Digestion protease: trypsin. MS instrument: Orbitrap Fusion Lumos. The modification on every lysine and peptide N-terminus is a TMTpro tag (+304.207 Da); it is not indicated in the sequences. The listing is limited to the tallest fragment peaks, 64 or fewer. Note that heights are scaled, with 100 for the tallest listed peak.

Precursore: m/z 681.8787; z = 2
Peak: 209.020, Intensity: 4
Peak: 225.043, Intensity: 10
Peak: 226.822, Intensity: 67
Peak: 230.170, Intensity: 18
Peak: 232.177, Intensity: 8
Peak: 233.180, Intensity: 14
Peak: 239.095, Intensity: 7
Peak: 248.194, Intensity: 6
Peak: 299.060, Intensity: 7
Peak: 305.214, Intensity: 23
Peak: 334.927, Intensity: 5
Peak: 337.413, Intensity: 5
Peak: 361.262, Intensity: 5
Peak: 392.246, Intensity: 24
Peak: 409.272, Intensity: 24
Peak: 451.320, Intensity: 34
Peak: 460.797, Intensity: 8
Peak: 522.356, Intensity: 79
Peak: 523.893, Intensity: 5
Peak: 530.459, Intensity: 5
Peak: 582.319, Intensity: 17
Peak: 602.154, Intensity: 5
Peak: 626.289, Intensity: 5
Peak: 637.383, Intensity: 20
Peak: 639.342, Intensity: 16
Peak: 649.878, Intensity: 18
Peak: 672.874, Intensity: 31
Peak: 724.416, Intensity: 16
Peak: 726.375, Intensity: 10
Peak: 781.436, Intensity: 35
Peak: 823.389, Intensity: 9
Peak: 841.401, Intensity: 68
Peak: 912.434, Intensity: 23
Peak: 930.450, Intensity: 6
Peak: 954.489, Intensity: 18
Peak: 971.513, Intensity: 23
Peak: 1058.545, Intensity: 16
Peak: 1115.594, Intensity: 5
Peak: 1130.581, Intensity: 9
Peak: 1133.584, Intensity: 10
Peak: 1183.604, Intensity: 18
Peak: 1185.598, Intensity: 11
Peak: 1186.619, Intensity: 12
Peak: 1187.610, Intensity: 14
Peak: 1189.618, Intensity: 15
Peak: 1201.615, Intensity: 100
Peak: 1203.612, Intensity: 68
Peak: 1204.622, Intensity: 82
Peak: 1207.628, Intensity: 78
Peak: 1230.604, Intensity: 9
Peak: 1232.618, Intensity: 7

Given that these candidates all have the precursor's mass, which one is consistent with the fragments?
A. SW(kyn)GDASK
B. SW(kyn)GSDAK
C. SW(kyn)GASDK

Answer: B
Matching the b and y ions to the spectrum gives 8 for A, 12 for B and 8 for C.

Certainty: 0.90
Annotated peaks: whole tag (305.214) | b1 (392.246) | y1 (451.320) | y2 (522.356) | b2 (582.319) | y3 (637.383) | b3 (639.342) | p-H2O 2+ (672.874) | y4 (724.416) | b4 (726.375) | y5 (781.436) | b5-H2O (823.389) | b5 (841.401) | b6 (912.434) | y6-NH3 (954.489) | y6 (971.513)